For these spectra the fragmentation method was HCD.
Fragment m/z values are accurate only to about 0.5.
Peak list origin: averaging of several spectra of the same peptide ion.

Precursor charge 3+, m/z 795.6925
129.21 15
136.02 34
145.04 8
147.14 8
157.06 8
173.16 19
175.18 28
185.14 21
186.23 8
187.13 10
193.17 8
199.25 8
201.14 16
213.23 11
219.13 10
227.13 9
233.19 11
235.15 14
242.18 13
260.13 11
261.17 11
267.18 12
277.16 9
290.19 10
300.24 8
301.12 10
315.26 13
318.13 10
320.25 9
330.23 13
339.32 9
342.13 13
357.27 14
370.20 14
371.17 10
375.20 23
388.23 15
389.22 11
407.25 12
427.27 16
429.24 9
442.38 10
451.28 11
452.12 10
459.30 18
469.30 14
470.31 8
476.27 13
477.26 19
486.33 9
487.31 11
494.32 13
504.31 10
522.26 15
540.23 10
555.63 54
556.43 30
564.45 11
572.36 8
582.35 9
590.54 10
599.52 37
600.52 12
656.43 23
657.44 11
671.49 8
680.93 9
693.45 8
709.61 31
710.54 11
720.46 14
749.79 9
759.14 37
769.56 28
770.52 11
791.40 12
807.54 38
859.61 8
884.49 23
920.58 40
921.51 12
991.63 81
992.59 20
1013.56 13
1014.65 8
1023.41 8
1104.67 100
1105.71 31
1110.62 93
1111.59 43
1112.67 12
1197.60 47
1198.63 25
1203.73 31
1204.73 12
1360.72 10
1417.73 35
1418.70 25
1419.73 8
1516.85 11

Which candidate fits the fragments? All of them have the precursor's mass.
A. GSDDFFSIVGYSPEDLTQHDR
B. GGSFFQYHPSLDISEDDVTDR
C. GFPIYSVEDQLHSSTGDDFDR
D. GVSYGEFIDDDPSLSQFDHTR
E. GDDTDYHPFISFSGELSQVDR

A.

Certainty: 99%
Explained peaks:
175.18,y1
290.19,y2
427.27,y3
656.43,y5
769.56,y6
884.49,y7
1013.56,y8
1110.62,y9
1197.60,y10
599.52,y10²⁺
1360.72,y11
680.93,y11²⁺
1417.73,y12
709.61,y12²⁺
1516.85,y13
759.14,y13²⁺
260.13,b3
375.20,b4
522.26,b5
242.18,b3-H2O
494.32,a5
504.31,b10-H2O²⁺ or b5-H2O
136.02,imm. Y
657.44,y5 isotope
770.52,y6 isotope
1014.65,y8 isotope
1111.59,y9 isotope
1198.63,y10 isotope
1418.70,y12 isotope